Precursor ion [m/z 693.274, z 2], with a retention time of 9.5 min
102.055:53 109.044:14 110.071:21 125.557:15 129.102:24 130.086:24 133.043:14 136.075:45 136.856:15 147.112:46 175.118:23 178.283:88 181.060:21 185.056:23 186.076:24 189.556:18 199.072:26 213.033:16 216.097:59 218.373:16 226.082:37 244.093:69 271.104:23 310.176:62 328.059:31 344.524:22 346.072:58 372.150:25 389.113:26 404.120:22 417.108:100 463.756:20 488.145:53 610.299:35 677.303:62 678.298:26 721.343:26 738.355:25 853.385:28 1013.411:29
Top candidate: NEEC(cam)DQNWYK (confident)
Formula: C58H80N16O22S
Calculated monoisotopic mass: 1384.5354 Da
Matched intensity: 42%
Source protein: Growth factor receptor-bound protein 2 (GRB2, P62993)
Species: Homo sapiens
Neutral mass: 1384.533 Da
Stretches of unproven order: N1-E2, N7-W8
Assignments:
147.112 → y1
310.176 → y2
610.299 → y4
738.355 → y5
853.385 → y6
1013.411 → y7
244.093 → b2
129.102 → y1-H2O
130.086 → y1-NH3
226.082 → b2-H2O
216.097 → a2
404.120 → internal C(cam)DQ
102.055 → immonium E
133.043 → immonium C(cam)
136.075 → immonium Y

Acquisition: Species sampled: Homo sapiens. Conditions of this sample: material: conditioned medium; strain: leader subpopulation. Protein cleavage by trypsin. Peptides were fragmented with HCD and the spectra were recorded on Thermo Orbitrap Fusion Lumos Tribrid.